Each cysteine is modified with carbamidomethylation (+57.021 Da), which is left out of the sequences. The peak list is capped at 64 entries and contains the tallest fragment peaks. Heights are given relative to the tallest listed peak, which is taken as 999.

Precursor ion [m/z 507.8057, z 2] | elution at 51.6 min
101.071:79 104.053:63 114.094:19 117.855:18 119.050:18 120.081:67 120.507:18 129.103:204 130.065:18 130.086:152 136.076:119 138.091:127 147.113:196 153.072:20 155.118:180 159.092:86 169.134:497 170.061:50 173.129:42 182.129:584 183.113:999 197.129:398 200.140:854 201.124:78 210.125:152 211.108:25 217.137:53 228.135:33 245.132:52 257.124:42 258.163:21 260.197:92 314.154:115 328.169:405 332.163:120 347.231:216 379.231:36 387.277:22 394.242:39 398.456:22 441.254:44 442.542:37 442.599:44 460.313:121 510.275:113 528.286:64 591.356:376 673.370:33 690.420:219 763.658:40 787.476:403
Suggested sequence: QVPVMLSLK (almost certain, 99%)
Modified residues: none
Precursor mass error: +2.5 ppm
Bond coverage: 7 of 8
Measured neutral mass: 1013.597 Da
Residues the ladder does not order: Q1-V2
Annotation:
mz,ion
147.113,y1+
260.197,y2+
347.231,y3+
460.313,y4+
591.356,y5+
690.420,y6+
787.476,y7+
394.242,y7++
228.135,b2+
129.103,y1-H2O+
130.086,y1-NH3+
210.125,b2-H2O+
211.108,b2-NH3+
101.071,a1+
200.140,a2+
314.154,internal-MLS-H2O
328.169,internal-PVM
332.163,internal-MLS
441.254,internal-PVML
528.286,internal-PVMLS
104.053,Imm-M

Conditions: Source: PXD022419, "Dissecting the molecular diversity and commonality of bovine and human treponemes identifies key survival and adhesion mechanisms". Sample details: material: cell pellet. Enzyme: trypsin. The spectra were recorded on Q Exactive.